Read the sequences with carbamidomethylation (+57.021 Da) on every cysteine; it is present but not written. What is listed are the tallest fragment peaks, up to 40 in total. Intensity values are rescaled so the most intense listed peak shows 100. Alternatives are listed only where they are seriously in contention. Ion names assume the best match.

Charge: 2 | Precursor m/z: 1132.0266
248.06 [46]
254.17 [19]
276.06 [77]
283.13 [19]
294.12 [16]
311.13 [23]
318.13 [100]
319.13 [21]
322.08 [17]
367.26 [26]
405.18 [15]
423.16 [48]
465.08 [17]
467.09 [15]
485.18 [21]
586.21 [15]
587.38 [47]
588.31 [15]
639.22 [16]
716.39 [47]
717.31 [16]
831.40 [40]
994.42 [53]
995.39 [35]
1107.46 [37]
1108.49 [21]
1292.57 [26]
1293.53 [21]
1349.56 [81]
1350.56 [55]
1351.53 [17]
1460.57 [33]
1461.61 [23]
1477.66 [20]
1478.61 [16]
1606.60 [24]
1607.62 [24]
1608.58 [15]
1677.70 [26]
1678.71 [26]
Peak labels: none made
Leading candidate: unidentified
Measured neutral mass: 2262.039 Da

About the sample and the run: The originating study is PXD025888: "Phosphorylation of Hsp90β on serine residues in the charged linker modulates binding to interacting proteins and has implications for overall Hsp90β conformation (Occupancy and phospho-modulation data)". Organism: Homo sapiens. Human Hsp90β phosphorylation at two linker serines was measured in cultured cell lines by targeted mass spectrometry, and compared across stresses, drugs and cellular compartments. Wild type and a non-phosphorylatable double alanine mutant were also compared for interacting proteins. Recorded on Orbitrap Fusion. MS2 resolution: low (0.5 m/z tolerance).